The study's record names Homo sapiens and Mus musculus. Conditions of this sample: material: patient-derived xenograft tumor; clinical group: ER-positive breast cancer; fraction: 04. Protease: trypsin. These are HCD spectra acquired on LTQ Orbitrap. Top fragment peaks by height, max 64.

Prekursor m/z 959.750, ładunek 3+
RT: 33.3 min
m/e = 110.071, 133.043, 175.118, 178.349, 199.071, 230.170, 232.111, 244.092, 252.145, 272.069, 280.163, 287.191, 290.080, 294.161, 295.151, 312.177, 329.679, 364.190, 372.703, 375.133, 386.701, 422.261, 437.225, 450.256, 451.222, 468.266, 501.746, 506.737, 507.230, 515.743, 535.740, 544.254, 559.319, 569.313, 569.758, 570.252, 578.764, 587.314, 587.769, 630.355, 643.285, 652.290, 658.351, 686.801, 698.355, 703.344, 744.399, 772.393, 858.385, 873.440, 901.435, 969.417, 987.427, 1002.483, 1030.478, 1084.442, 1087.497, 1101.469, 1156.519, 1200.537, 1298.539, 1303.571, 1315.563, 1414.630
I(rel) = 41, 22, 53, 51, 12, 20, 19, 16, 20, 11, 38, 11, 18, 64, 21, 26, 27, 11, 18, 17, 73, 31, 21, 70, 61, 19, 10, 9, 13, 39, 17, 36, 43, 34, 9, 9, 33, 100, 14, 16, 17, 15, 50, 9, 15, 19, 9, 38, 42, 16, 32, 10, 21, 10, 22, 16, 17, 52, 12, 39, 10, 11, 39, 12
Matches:
1. (tmt)-GYHANEEGSEC(cam)VDVNEC(cam)ETGVHR | 99%
Mods: a TMT 6/10/11-plex tag on the N-terminus, carbamidomethylation on C11 and carbamidomethylation on C17
Elemental formula: C113[13C]4H178N35[15N]O45S2
Theoretical neutral mass: 2876.2293 Da
Intensity explained: 86%
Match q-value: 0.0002
Species: Mus musculus
Neutral mass: 2876.228 Da
Peak labels: 587.314 -> b_3, 386.701 -> b_5^2, 450.256 -> b_2, 294.161 -> b_3^2, 451.222 -> b_6^2, 175.118 -> y_1, 1101.469 -> y_9, 658.351 -> b_4, 559.319 -> a_3, 858.385 -> y_7, 110.071 -> Imm-H, 1200.537 -> y_10, 1315.563 -> y_11, 515.743 -> b_7^2, 772.393 -> b_5, 544.254 -> b_8^2, 569.313 -> y_5, 578.764 -> b_9-H2O^2, 901.435 -> b_6, 422.261 -> a_2, 329.679 -> b_4^2, 312.177 -> y_2, 1030.478 -> b_7, 133.043 -> Imm-C(cam), 987.427 -> y_8, 295.151 -> y_2-NH3, 230.170 -> cleaved tag, 468.266 -> y_4, 290.080 -> internal-EC(cam), 375.133 -> internal-C(cam)VD, 535.740 -> b_8-NH3^2, 643.285 -> b_10-H2O^2, 1087.497 -> b_8, 873.440 -> a_6, 244.092 -> internal-NE, 630.355 -> a_4, 1084.442 -> y_9-NH3, 698.355 -> y_6, 652.290 -> b_10^2, 587.769 -> b_9^2, 507.230 -> b_7-NH3^2, 1414.630 -> y_12, 1156.519 -> b_9-H2O, 272.069 -> internal-EC(cam)-H2O, 1303.571 -> b_10, 287.191 -> b_1, 1002.483 -> a_7, 969.417 -> y_8-H2O, 1298.539 -> y_11-NH3, 744.399 -> a_5, 506.737 -> b_7-H2O^2